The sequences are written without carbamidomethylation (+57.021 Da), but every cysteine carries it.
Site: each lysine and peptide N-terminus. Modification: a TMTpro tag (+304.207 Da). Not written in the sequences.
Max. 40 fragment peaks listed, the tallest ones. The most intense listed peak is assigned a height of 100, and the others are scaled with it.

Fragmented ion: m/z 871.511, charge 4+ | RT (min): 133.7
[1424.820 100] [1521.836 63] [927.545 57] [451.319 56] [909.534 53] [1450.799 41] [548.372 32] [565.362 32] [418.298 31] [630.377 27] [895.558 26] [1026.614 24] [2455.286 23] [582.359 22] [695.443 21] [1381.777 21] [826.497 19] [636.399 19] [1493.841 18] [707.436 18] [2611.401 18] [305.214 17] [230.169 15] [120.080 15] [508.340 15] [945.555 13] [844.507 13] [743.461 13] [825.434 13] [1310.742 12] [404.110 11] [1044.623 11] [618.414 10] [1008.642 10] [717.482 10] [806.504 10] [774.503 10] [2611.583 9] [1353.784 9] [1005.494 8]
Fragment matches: whole tag 305.214, b1 418.298, y1 451.319, y2 508.340, y3 565.362, b3 630.377, y4 636.399, y5 707.436, b4 743.461, y6 806.504, b5-H2O 826.497, b5 844.507, b6-H2O 927.545, b6 945.555, b7-H2O 1026.614, b7 1044.623
Peptide matches: {"LPDLTTVISVDAPLPGTLLLDDIVAAGGK": "very likely"}
Mods: only the fixed ones
Chemical formula: C146[13C]14H270N32[15N]4O48
Calculated monoisotopic mass: 3482.0144 Da
Matched intensity: 40%
Backbone bonds with an ion: 12 of 28
Protein: Medium-chain acyl-CoA ligase ACSF2, mitochondrial (Acsf2, Q8VCW8)
Protein's organism: Mus musculus
Precursor neutral mass: 3482.015 Da
Order taken from the database: P2-D3, I8-I23

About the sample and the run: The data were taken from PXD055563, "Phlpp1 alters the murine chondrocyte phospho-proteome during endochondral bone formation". Species of origin: Mus musculus. Experimental condition: material: chondrocytes; extract: total protein (unenriched); fraction: 03. The protein sample was treated with trypsin for digestion. Acquisition was done on Orbitrap Fusion Lumos.